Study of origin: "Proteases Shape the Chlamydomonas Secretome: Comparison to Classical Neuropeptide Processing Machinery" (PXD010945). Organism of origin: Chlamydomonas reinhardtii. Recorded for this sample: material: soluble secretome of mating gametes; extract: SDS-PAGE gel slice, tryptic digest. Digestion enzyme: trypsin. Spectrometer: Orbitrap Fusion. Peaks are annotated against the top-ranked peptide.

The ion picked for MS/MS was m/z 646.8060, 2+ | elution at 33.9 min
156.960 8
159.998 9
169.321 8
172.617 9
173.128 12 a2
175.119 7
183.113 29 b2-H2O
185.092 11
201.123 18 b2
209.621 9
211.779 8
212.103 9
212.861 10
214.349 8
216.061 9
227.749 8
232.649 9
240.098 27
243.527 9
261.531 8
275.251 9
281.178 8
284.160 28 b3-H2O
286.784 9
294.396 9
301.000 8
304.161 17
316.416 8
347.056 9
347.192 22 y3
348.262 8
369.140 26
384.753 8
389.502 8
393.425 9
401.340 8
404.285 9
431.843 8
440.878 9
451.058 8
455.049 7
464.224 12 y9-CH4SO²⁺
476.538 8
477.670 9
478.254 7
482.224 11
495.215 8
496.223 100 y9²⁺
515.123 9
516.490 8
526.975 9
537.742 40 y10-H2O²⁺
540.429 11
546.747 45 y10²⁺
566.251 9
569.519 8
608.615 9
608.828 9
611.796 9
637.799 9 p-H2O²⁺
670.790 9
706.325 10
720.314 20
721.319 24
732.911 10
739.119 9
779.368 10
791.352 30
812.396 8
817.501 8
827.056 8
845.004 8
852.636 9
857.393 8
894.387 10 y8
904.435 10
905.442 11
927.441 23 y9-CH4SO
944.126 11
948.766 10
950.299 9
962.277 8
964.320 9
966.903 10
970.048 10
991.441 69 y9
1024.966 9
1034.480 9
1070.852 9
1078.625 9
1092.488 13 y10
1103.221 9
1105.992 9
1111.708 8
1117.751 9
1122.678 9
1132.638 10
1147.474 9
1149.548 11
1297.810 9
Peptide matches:
1. VTTPDDM(+15.99)AVAEK: 90%
Chemical formula: C53H89N13O22S | Precursor error: +0.7 ppm | Bond coverage: 4 of 11 | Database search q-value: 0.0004 | Protein match: 2-C-methyl-D-erythritol 4-phosphate cytidylyltransferase, chloroplastic (CHLRE_16g679669v5, A8JAC5) | Position in protein: 293-304 | Observed mass: 1291.597 Da | Order not fixed by the main ion series: V1-T2, D5-V9, A10-K12